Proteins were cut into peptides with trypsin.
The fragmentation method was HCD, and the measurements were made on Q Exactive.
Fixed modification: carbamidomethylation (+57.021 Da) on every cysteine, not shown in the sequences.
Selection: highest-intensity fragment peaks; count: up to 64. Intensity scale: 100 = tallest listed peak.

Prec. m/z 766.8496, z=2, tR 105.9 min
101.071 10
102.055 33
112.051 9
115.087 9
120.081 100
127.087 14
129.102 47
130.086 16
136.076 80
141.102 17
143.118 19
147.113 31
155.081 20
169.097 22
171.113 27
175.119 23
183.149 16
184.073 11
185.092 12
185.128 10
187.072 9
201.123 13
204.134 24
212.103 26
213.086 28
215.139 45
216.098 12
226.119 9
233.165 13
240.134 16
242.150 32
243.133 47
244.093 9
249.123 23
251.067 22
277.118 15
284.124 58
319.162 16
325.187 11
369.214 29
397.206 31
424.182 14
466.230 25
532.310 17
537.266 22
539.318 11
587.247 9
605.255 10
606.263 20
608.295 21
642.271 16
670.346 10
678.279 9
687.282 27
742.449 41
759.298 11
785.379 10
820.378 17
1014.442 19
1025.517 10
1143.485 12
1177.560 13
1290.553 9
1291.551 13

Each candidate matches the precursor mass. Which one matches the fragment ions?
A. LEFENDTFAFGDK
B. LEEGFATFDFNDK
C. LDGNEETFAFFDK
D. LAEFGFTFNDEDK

A fits best. Totals of matched b and y ions: 9 for A, 3 for B, 1 for C and 2 for D.

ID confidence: firm, 99%
Fragment matches:
mz,ion
102.055,imm. E
120.081,imm. F
129.102,y1-18
130.086,y1-17
147.113,y1
215.139,a2
243.133,b2
319.162,y3
466.230,y4
537.266,y5
785.379,y7
1014.442,y9
1143.485,y10
1290.553,y11
1291.551,y11 iso1